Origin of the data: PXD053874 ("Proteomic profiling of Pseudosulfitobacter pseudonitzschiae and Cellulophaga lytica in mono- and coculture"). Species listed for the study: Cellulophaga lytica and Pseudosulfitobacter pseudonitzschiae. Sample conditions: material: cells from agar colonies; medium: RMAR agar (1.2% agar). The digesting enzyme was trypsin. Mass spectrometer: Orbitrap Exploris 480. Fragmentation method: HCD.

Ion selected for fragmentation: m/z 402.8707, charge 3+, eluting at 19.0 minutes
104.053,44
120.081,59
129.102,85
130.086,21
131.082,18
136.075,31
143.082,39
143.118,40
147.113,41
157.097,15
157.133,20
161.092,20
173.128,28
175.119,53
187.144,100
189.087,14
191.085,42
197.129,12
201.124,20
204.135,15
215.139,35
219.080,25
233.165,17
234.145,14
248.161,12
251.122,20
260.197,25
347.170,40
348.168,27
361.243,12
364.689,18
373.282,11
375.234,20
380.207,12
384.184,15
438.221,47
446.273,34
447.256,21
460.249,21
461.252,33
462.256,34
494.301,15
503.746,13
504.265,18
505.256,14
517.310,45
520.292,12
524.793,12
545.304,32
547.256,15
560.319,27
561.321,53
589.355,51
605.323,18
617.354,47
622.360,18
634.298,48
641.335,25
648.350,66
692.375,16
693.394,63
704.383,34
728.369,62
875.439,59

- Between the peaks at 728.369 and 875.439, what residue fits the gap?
  The residue matching the gap of 147.070 is phenylalanine (F), residue mass 147.068.

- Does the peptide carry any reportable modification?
  No, none.

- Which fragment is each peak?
  y1 +K at 147.113, y2 +G at 204.135, y5 +SGV at 447.256, y7 +GH at 641.335, y8 +S at 728.369, y8^2 at 364.689, y9 +F at 875.439, y9^2 at 438.221, y10^2 +M at 503.746, y11^2 +S at 547.256, b2 +IS at 201.124, y1-H2O at 129.102, y1-NH3 at 130.086, a2 at 173.128, immonium M at 104.053, immonium F at 120.081

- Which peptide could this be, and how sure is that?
  ISMFSGHSGVGK
Estimated confidence: very strong, 99%
Other possibilities: n/a